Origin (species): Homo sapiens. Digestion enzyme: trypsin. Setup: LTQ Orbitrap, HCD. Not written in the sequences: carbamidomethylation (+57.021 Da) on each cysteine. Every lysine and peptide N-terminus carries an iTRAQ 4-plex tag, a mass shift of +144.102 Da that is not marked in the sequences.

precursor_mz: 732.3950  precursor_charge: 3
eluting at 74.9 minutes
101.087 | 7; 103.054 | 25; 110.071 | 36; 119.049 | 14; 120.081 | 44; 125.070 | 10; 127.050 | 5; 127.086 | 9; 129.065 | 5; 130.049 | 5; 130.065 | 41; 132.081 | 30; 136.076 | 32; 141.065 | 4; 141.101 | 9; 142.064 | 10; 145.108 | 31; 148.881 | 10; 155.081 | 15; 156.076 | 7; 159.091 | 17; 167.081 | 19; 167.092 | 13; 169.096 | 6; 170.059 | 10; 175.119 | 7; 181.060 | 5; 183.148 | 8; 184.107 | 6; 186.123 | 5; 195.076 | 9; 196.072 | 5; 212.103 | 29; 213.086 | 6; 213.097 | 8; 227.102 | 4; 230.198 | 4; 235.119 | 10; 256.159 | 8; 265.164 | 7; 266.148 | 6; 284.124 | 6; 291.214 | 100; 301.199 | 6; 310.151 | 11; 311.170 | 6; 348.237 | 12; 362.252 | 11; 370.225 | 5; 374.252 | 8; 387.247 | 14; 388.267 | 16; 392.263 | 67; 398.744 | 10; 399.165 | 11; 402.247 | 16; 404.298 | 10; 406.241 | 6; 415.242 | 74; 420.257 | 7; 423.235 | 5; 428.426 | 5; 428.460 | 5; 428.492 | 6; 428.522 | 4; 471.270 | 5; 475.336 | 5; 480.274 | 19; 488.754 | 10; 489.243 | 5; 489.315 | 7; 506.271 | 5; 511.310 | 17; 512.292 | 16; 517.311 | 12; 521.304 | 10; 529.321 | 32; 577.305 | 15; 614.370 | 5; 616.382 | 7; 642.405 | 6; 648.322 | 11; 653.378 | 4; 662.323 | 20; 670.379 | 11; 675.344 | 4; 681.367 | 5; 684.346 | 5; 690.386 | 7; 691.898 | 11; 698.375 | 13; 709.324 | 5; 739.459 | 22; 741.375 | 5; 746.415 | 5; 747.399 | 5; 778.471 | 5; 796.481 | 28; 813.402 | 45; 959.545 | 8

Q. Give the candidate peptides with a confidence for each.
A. VGNPWDPNVLYGPLHTK
Confidence in the match: firm

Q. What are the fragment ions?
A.
291.214 y1
415.242 b3
392.263 y2
813.402 b6
110.071 immonium H
136.076 immonium Y
529.321 y3
145.108 intact tag
212.103 internal NP
796.481 y6
739.459 y5
480.274 y7(2+)
159.091 immonium W
511.310 y3-H2O
512.292 b4
155.081 internal GP
387.247 a3
698.375 b5
399.165 internal PWD
691.898 y11(2+)
670.379 a5
398.744 y6(2+)
127.086 internal GP-CO
959.545 y7
256.159 y3-H2O(2+)
374.252 y2-H2O
265.164 y3(2+)
642.405 y4
213.086 internal DP
311.170 internal PNV
301.199 b2
184.107 internal NP-CO
471.270 y7-H2O(2+)
778.471 y6-H2O

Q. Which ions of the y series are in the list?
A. y1, y2, y3, y4, y5, y6, y7 and y11.

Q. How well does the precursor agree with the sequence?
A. Expected m/z 732.3999; deviation -6.7 ppm.

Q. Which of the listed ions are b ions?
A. b2, b3, b4, b5 and b6.

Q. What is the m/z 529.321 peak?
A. The ion at m/z 529.321 is y3, corresponding to the last 3 residues (HTK), charge 1+.